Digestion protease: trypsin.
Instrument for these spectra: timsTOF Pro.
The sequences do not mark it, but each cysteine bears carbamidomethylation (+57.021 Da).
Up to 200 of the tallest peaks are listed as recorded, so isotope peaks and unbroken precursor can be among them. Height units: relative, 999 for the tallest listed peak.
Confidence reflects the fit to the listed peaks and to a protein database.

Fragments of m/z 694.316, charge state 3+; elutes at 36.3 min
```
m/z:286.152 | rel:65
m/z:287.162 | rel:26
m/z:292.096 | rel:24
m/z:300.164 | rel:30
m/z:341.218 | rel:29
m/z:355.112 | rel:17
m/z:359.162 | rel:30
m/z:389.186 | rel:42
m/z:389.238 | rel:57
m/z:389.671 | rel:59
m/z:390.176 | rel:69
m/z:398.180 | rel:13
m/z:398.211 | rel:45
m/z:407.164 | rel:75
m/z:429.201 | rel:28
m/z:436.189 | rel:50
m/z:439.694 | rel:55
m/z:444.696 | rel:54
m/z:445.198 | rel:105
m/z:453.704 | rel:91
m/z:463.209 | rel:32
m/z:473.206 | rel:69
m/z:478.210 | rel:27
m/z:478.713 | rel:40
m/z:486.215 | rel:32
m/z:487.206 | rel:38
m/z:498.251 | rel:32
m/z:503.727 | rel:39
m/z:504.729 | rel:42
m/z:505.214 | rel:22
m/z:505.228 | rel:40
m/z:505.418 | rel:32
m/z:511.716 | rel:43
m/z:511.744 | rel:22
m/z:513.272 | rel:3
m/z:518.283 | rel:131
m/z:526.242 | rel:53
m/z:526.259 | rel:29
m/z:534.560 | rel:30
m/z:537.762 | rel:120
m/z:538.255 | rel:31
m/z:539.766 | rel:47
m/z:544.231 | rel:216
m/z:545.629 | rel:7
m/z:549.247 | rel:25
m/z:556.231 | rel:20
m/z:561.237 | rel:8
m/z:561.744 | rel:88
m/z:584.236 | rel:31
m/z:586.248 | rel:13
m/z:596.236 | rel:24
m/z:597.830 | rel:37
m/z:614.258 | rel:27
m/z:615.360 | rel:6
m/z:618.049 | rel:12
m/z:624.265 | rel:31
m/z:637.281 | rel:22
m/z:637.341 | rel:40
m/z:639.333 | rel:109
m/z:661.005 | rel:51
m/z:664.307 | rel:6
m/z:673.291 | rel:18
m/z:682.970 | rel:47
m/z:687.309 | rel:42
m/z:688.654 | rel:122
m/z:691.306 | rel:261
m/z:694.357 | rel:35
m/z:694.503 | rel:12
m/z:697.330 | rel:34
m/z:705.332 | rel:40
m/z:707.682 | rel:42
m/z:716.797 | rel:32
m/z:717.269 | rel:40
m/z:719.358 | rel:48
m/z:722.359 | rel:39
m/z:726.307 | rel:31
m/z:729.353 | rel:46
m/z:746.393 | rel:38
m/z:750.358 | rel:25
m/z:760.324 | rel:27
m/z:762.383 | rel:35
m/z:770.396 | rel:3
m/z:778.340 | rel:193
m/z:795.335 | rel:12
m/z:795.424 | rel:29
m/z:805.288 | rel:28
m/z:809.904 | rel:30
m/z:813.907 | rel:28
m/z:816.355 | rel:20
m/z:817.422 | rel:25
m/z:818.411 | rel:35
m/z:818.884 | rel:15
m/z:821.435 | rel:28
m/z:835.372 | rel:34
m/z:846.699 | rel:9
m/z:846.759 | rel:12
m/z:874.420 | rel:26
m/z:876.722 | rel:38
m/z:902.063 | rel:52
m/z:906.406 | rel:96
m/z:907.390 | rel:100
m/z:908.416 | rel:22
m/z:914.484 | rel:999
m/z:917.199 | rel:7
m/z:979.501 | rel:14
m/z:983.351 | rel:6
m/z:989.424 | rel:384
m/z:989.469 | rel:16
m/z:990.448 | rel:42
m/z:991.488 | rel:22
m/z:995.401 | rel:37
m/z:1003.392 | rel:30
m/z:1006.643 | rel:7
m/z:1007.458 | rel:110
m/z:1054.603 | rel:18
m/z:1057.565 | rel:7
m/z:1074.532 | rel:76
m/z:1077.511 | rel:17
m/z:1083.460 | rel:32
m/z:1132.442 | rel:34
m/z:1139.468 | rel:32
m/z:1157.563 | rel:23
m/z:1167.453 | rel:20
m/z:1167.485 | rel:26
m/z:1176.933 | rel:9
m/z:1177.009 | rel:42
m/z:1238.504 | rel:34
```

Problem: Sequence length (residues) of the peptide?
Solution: Peptide length = 17 residues.

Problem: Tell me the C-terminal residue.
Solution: Lysine (K)

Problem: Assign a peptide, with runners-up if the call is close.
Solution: EREEFSQTCPADIEIEK (99%)

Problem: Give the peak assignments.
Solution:
y3 +IEK	389.238
y4 +E	518.283
y6 +DI	746.393
y7 +A	817.422
y8 +P	914.484
y9 +C	1074.532
y9²⁺	537.762
b2 +ER	286.152
b4 +EE	544.231
b5 +F	691.306
b6 +S	778.340
b6²⁺	389.671
b7 +Q	906.406
b7²⁺	453.704
b8 +T	1007.458
b9 +C	1167.485
b9²⁺	584.236
y6-NH3	729.353
y10-H2O	1157.563
y12-NH3²⁺	687.309
b5-H2O	673.291
b6-H2O	760.324
b7-H2O²⁺	444.696
b8-H2O	989.424
b10-NH3²⁺	624.265
b12-H2O²⁺	716.797
precursor-NH3³⁺	688.654
int ADIE	429.201
int PADIEI	639.333

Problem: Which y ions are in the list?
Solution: y3, y4, y6, y7, y8 and y9.

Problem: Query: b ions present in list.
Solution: b2, b4, b5, b6, b7, b8 and b9.